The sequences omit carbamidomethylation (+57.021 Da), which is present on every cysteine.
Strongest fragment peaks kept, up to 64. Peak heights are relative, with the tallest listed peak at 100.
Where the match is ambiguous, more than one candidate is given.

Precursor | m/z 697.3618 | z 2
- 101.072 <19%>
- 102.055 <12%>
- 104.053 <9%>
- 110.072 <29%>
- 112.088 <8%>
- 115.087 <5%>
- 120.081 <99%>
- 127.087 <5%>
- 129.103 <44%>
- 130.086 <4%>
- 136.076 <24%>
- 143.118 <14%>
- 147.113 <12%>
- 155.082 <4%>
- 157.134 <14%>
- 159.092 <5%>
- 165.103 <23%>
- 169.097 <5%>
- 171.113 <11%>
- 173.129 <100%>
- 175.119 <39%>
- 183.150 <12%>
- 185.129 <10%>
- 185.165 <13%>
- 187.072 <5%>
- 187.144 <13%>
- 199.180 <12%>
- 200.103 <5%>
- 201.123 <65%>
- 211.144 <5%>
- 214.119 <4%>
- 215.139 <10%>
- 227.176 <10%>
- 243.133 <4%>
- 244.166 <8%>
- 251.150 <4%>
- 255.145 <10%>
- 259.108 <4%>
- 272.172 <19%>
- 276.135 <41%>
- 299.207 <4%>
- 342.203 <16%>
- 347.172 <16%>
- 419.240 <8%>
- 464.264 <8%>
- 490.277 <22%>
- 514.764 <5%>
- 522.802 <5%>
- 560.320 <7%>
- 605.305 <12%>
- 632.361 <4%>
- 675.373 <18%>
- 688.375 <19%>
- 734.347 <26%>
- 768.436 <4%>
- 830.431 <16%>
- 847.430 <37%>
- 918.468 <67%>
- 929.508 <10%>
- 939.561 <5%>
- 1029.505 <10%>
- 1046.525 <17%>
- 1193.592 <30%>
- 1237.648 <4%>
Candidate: TVFQALEDAFPR
P(correct): 0.99
Formula: C64H96N16O19; Precursor mass error: +3.8 ppm; Explained intensity: 64%; Taxon: Myxococcus xanthus; Observed mass: 1392.709 Da; Residues the ladder does not order: T1-V2
Labelled peaks:
ion	m/z
y1 +R	175.119
y2 +P	272.172
y3 +F	419.240
y4 +A	490.277
y5 +D	605.305
y6 +E	734.347
y7 +L	847.430
y8 +A	918.468
y9 +Q	1046.525
y10 +F	1193.592
b2 +TV	201.123
y2-NH3	255.145
y9-NH3	1029.505
y9-H2O^2+	514.764
a2	173.129
int AL-CO	157.134
int AL	185.129
int DA	187.072
int QA	200.103
int LE-CO	215.139
int LE	243.133
int FQ	276.135
int FQA	347.172
immonium Q	101.072
immonium E	102.055
immonium R-NH3	112.088
immonium F	120.081

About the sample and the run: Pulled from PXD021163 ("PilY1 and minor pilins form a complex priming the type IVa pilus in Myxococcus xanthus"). The material is from Myxococcus xanthus DK 1622. Experimental condition: strain: DK1622 derivative. Proteins were digested with trypsin. The spectra were recorded on Q Exactive.